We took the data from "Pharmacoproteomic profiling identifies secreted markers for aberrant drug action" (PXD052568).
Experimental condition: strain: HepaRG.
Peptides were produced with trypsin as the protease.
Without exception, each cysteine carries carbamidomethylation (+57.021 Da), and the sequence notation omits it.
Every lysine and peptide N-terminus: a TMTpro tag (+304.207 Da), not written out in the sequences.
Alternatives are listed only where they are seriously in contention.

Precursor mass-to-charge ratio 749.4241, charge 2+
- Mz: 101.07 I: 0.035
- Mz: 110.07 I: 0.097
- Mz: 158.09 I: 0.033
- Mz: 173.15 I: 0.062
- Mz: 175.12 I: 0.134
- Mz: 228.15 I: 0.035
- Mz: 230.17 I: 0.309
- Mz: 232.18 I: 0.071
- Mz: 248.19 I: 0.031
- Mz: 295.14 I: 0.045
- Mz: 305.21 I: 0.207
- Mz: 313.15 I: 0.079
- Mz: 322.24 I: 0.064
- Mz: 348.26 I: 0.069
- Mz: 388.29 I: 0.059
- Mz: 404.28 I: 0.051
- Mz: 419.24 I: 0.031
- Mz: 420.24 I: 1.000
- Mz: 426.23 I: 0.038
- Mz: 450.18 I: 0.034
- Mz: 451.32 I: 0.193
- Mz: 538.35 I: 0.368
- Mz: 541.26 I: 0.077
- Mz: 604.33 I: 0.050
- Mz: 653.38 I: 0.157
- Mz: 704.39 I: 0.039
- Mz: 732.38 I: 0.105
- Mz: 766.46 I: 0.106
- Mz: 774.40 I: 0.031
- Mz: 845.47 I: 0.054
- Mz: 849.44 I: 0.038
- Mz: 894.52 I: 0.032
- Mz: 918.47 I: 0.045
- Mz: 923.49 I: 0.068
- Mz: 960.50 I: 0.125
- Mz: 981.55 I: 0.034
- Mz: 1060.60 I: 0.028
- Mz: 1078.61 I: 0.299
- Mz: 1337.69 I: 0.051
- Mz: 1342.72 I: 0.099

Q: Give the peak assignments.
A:
y1+ +K 451.32
y2+ +S 538.35
y3+ +N[+0.9840] 653.38
y4+ +L 766.46
y5+ +Q 894.52
y6+ +S 981.55
y7+ +P 1078.61
b1+ +D 420.24
b3+ +PS 604.33
b4+ +Q 732.38
b5+ +L 845.47
b6+ +N[+0.9840] 960.50
y7-H2O+ 1060.60
a4+ 704.39
internal PSQ-H2O 295.14
internal PSQ 313.15
internal PSQL 426.23
internal PSQLN[+0.9840] 541.26
immonium Q 101.07
cleaved tag 305.21

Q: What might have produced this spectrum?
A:
#1 DPSQLN[+0.9840]SK: 0.99

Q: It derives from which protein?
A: THUMP domain-containing protein 1 (THUMPD1, Q9NXG2), residues 273 to 280.

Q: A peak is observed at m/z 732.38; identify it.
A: It is b4+ at m/z 732.38: the first 4 residues (DPSQ), charge 1+.

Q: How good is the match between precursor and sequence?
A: The theoretical m/z is 749.4239, which gives an error of +0.3 ppm.